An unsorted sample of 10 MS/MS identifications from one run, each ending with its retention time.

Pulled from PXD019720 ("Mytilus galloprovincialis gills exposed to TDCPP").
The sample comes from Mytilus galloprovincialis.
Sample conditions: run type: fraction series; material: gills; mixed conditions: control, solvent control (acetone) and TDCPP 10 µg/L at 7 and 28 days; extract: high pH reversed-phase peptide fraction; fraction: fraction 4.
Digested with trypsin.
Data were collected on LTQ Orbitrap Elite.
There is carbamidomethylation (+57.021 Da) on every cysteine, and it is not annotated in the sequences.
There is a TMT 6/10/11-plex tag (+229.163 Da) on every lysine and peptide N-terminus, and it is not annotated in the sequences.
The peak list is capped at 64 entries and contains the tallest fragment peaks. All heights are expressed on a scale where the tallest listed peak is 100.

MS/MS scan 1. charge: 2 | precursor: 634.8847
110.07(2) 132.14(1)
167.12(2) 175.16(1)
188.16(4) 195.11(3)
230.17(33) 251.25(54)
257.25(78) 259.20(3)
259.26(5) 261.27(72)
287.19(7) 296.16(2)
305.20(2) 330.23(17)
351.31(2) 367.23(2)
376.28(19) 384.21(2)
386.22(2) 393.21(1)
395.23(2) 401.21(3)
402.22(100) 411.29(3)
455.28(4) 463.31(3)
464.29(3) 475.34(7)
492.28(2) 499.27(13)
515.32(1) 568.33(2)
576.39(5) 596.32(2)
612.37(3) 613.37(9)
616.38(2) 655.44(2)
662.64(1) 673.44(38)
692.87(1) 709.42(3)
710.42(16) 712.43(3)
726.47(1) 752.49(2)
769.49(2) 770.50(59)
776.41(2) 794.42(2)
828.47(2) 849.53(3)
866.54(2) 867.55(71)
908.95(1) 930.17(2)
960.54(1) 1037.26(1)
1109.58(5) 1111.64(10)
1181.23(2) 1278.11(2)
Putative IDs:
* GDPPPTVK: 0.99
Assigned peaks:
167.12 internal-PP-CO
195.11 internal-PP
230.17 intact tag
259.20 a1
287.19 b1
296.16 internal-PPT
376.28 y1
384.21 b2-H2O
393.21 internal-PPPT
395.23 internal-PPTV
402.22 b2
475.34 y2
492.28 internal-PPPTV
499.27 b3
568.33 a4
576.39 y3
596.32 b4
655.44 y4-H2O
673.44 y4
752.49 y5-H2O
770.50 y5
776.41 b6-H2O
794.42 b6
849.53 y6-H2O
867.55 y6
RT (min): 63.3

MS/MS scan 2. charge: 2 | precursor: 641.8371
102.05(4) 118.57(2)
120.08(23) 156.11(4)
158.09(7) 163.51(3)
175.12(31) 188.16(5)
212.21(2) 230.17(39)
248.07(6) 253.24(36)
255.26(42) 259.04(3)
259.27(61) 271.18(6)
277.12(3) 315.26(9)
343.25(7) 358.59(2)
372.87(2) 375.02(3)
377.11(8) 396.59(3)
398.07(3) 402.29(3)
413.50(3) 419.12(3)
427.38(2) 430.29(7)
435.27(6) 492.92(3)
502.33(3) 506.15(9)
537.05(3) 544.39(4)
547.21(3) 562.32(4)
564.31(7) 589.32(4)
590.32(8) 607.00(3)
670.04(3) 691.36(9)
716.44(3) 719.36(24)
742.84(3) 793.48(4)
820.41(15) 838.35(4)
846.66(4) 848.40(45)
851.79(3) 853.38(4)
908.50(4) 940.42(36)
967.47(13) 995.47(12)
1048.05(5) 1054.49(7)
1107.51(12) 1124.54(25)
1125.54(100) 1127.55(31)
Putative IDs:
* ISCEEFLR: 0.99
Assigned peaks:
102.05 Imm-E
120.08 Imm-F
158.09 y1-NH3
175.12 y1
230.17 intact tag
271.18 y2-NH3
315.26 a1
343.25 b1
377.11 internal-SCE
402.29 a2
419.12 internal-CEE
430.29 b2
435.27 y3
506.15 internal-SCEE
562.32 a3
564.31 y4
590.32 b3
691.36 a4
719.36 b4
820.41 a5
848.40 b5
853.38 y6
940.42 y7
967.47 a6
995.47 b6
RT (min): 116.0

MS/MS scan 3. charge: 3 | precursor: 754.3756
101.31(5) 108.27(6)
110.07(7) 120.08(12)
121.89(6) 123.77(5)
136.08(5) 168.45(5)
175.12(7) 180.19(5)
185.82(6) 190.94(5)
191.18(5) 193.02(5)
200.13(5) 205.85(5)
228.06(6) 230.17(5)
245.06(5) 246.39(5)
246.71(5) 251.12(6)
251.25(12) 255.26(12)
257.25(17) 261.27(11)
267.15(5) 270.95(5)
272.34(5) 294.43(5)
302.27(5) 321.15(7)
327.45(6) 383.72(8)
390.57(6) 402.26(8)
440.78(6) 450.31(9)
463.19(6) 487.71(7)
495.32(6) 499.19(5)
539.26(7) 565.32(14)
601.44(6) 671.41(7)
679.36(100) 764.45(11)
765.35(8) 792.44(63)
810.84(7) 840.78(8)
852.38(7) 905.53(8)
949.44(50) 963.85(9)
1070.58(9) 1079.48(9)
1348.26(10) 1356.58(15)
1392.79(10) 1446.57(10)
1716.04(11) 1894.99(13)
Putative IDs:
* ATYNIIFMEPSPEGGSYR: 0.99
Assigned peaks:
120.08 Imm-F
136.08 Imm-Y
175.12 y1
230.17 intact tag
321.15 y2-NH3
402.26 b2
539.26 y5
565.32 b3
679.36 b4
764.45 a5
765.35 y7
792.44 b5
852.38 y8
905.53 b6
949.44 y9
1356.58 y12
RT (min): 165.1

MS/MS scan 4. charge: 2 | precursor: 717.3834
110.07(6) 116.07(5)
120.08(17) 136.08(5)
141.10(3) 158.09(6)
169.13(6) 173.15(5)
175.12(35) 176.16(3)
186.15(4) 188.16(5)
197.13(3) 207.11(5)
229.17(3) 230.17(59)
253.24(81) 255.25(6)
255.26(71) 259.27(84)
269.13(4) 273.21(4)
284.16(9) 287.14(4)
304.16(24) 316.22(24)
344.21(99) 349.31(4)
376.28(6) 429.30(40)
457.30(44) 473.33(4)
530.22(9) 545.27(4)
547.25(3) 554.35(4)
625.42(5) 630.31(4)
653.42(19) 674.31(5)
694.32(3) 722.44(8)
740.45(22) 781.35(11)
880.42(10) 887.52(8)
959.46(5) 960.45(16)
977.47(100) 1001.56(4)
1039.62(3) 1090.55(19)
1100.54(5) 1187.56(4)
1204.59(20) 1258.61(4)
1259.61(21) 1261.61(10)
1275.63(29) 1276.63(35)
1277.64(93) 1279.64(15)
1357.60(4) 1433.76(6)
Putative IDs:
* NIPVSFNEER: 0.99
Assigned peaks:
120.08 Imm-F
158.09 y1-NH3
169.13 internal-PV-CO
175.12 y1
197.13 internal-PV
230.17 intact tag
284.16 internal-PVS
287.14 y2-NH3
304.16 y2
316.22 a1
344.21 b1
429.30 a2
457.30 b2
530.22 y4-NH3
545.27 internal-PVSFN
547.25 y4
554.35 b3
625.42 a4
653.42 b4
674.31 internal-PVSFNE
694.32 y5
722.44 b5-H2O
740.45 b5
781.35 y6
880.42 y7
887.52 b6
959.46 y8-H2O
960.45 y8-NH3
977.47 y8
1001.56 b7
1090.55 y9
1433.76 p
RT (min): 107.8

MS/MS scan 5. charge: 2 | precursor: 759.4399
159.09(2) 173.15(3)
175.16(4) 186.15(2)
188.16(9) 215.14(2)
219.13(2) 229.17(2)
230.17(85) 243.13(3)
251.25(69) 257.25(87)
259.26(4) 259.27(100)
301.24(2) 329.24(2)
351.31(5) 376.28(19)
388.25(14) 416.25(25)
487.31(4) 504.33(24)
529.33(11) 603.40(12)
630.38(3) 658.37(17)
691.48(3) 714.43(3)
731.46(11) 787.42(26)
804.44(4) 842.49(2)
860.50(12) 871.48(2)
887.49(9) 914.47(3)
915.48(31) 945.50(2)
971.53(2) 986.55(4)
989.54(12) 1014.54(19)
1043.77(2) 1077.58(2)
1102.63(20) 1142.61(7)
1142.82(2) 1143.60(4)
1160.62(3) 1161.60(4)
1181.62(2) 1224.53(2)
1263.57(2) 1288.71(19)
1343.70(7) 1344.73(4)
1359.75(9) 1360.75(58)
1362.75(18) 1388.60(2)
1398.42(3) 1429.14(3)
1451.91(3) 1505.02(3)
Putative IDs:
* WLEEQVQK: 0.99
Assigned peaks:
159.09 Imm-W
230.17 intact tag
376.28 y1
388.25 a1
416.25 b1
487.31 y2-NH3
504.33 y2
529.33 b2
603.40 y3
630.38 a3
658.37 b3
714.43 y4-NH3
731.46 y4
787.42 b4
842.49 y5-H2O
860.50 y5
887.49 a5
915.48 b5
971.53 y6-H2O
986.55 a6
989.54 y6
1014.54 b6
1102.63 y7
1142.61 b7
RT (min): 123.4

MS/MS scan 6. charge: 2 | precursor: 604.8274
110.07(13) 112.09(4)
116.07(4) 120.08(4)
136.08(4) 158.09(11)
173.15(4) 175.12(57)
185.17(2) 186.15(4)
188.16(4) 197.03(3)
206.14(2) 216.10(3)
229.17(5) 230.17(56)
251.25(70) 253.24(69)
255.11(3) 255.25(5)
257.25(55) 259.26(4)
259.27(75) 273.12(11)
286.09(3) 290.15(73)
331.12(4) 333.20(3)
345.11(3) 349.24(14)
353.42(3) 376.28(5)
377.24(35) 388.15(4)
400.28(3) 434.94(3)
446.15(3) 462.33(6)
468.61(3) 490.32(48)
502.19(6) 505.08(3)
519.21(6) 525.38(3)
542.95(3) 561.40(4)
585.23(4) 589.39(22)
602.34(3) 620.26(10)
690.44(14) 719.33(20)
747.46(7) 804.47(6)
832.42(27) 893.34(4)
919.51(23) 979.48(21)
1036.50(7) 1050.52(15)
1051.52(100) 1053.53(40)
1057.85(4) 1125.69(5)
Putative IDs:
* FLVTGGDDR: 0.99
Assigned peaks:
112.09 Imm-R-NH3
120.08 Imm-F
158.09 y1-NH3
175.12 y1
216.10 internal-TGG
230.17 intact tag
273.12 y2-NH3
290.15 y2
331.12 internal-TGGD
345.11 internal-GGDD
349.24 a1
377.24 b1
388.15 y3-NH3
462.33 a2
490.32 b2
502.19 y5-NH3
519.21 y5
561.40 a3
589.39 b3
620.26 y6
690.44 b4
719.33 y7
747.46 b5
804.47 b6
832.42 y8
919.51 b7
RT (min): 104.3

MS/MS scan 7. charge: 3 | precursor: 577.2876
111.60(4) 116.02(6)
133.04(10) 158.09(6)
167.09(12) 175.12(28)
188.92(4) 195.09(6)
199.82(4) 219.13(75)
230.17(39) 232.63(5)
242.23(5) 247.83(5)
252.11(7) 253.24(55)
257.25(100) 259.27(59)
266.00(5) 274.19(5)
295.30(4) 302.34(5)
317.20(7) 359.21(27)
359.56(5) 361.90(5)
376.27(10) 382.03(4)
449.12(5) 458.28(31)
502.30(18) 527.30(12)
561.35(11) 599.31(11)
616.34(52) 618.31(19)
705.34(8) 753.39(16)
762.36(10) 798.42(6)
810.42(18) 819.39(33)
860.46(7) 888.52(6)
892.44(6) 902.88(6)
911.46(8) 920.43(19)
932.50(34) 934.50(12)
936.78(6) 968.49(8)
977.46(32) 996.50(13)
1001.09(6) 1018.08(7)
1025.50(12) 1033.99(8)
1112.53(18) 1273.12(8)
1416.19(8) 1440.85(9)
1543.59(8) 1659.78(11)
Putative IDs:
* EVCSGGTGHNEVVR: 0.99
Assigned peaks:
133.04 Imm-C(cam)
158.09 y1-NH3
175.12 y1
230.17 intact tag
274.19 y2
359.21 b1
458.28 b2
502.30 y4
599.31 y5-NH3
616.34 y5
618.31 b3
705.34 b4
753.39 y6
762.36 b5
810.42 y7
819.39 b6
892.44 a7
911.46 y8
920.43 b7
968.49 y9
977.46 b8
1025.50 y10
1112.53 y11
RT (min): 38.3

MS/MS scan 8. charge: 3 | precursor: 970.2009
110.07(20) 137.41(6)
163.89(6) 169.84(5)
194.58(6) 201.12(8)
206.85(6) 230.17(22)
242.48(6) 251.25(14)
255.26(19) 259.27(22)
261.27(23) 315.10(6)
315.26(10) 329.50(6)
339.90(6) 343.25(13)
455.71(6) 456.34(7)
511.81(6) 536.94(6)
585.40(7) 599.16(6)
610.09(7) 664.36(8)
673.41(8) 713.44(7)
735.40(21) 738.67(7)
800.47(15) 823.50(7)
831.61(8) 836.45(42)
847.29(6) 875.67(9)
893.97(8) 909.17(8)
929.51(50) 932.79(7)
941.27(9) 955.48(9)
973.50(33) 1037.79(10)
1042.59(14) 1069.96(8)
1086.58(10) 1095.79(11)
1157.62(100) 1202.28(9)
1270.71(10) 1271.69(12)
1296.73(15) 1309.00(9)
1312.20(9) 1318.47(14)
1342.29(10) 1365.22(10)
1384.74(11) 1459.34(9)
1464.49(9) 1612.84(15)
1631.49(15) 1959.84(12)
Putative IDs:
* IIQESEIDINIDPILHTACQK: 0.99
Assigned peaks:
110.07 Imm-H
230.17 intact tag
315.26 a1
343.25 b1
456.34 b2
664.36 y3
713.44 b4
735.40 y4
800.47 b5
836.45 y5
929.51 b6
973.50 y6
1042.59 b7
1086.58 y7
1157.62 b8
1270.71 b9
1296.73 y9
1384.74 b10
1612.84 b12
RT (min): 181.9

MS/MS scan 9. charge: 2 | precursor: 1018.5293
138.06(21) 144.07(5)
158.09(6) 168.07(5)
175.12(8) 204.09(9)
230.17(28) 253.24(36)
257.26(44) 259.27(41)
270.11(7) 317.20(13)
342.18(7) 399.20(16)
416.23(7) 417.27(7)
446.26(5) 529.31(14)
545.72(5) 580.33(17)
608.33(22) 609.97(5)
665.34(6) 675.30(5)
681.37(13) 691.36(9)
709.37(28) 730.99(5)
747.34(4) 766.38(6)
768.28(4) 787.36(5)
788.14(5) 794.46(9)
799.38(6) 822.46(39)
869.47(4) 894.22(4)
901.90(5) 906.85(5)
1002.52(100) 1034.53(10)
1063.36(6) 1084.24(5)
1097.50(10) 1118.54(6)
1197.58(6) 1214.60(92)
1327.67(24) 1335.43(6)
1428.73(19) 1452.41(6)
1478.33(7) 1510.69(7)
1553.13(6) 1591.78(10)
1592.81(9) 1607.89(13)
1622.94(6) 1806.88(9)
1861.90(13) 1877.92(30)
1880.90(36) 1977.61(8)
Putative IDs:
* SQYTLPDGSSIELGPSR: 0.99
Assigned peaks:
158.09 y1-NH3
175.12 y1
230.17 intact tag
270.11 internal-PDG
317.20 b1
342.18 y3-NH3
399.20 y4-NH3
416.23 y4
417.27 a2
529.31 y5
580.33 a3
608.33 b3
681.37 a4
691.36 b4-H2O
709.37 b4
794.46 a5
822.46 b5
1002.52 y10
1034.53 b7
1197.58 y12-NH3
1214.60 y12
1327.67 y13
1428.73 y14
1591.78 y15
RT (min): 143.7

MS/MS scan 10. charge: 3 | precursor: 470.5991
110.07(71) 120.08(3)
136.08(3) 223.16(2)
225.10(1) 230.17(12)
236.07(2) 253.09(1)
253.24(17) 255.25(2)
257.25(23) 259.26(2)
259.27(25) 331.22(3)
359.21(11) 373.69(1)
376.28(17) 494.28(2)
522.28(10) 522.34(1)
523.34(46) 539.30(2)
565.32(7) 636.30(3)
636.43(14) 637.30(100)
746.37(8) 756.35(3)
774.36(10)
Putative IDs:
* EYDHLFK: 0.99
Assigned peaks:
110.07 Imm-H
120.08 Imm-F
136.08 Imm-Y
225.10 internal-DH-CO
230.17 intact tag
253.09 internal-DH
331.22 a1
359.21 b1
376.28 y1
494.28 a2
522.28 b2
523.34 y2
636.43 y3
637.30 b3
746.37 a4
756.35 b4-H2O
774.36 b4
RT (min): 102.3